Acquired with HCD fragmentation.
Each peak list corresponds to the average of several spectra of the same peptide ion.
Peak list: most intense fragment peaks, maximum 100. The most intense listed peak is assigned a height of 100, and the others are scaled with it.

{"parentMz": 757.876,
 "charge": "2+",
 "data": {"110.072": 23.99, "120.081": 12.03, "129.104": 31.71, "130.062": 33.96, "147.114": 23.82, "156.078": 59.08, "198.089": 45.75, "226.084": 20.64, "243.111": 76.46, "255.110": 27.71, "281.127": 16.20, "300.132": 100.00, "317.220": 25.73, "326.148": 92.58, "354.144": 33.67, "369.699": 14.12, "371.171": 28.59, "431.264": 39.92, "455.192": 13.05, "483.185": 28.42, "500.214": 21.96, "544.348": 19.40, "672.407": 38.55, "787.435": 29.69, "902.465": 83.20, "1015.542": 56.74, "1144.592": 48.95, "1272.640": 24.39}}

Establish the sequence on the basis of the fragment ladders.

The uncharged mass of the precursor at m/z 757.876 (2+) is 1513.737 Da.

y ladder from the C-terminus, baseline water + proton = 19.018:
y1 147.114: +128.096 = K
y3 317.220: +170.106 = possibly A + V, or G + L/I (order not shown)
y4 431.264: +114.044 = N
y5 544.348: +113.084 = L/I
y ion 672.407: +128.059 = possibly Q, or A + G (order not shown)
y ion 787.435: +115.028 = D
y ion 902.465: +115.030 = D
y ion 1015.542: +113.077 = L/I
y ion 1144.592: +129.050 = E
y ion 1272.640: +128.048 = possibly Q, or A + G (order not shown)
Going from the last y ion to the whole peptide (MH+): 242.10 = possibly N + Q (order not shown)

Beginning at a proton (1.007), read the b ions from the N-terminus:
b2 243.111: +242.104 = possibly N + Q (order not shown)
b3 300.132: +57.021 = G
b4 371.171: +71.039 = A
b5 500.214: +129.043 = E

Reading, N- to C-terminus: {242.104}GAELDD{128.059}LN{170.106}K (unresolved stretches are given as masses). L = Leu or Ile.

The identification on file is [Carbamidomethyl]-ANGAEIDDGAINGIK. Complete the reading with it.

The gap of 242.104 is [Carbamidomethyl]-AN, calculated 242.102.
The gap of 128.059 is GA, calculated 128.059.
The gap of 170.106 is GI, calculated 170.106.
Its calculated mass is 1513.737 Da, and the precursor gives 1513.737.

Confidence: confident, 99%
Assignments: 129.104 = y(1)-H2O, 147.114 = y(1), 226.084 = b(2)-NH3, 243.111 = b(2), 300.132 = b(3), 317.220 = y(3), 354.144 = b(4)-NH3, 371.171 = b(4), 431.264 = y(4), 483.185 = b(5)-NH3, 500.214 = b(5), 544.348 = y(5), 672.407 = y(7), 787.435 = y(8), 902.465 = y(9), 1015.542 = y(10), 1144.592 = y(11), 1272.640 = y(13)